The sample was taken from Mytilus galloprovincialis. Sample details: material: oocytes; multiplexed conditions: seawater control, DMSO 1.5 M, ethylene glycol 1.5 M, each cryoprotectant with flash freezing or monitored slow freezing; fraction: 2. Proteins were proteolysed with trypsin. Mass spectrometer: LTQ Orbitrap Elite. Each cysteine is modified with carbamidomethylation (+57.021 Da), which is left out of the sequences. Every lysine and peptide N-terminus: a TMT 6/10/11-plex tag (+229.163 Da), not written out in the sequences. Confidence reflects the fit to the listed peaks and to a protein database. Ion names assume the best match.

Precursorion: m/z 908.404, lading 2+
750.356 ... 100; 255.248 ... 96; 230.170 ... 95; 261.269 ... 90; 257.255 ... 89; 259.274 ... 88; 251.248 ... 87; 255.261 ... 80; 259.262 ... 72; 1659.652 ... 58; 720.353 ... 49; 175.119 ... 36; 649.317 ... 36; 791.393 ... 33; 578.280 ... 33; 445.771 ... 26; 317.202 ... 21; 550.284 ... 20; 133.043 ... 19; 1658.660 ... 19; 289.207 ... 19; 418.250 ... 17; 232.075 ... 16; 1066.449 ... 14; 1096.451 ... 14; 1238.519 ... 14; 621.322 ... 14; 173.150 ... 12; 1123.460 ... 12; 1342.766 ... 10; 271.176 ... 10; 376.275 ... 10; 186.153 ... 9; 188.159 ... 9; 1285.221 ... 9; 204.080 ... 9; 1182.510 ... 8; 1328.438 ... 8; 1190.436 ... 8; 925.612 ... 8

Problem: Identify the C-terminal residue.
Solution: Arginine [R].

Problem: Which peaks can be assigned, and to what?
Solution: 175.119 is y1 +R | 750.356 is y7 | 1096.451 is y10 +ACD | 1238.519 is y12 +AA | 317.202 is b1 +S | 418.250 is b2 +T | 578.280 is b3 +C | 649.317 is b4 +A | 720.353 is b5 +A | 791.393 is b6 +A | 1066.449 is b8 +CD | 1123.460 is b9 +G | 271.176 is y2-17 | 289.207 is a1 | 550.284 is a3 | 621.322 is a4 | 133.043 is immonium C(cam) | 230.170 is tag ion

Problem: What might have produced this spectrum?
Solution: {"STCAAACDGSSCAIR": "firm, 99%"}

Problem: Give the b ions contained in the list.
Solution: b1, b2, b3, b4, b5, b6, b8 and b9.

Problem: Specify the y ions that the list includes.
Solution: y1, y7, y10 and y12.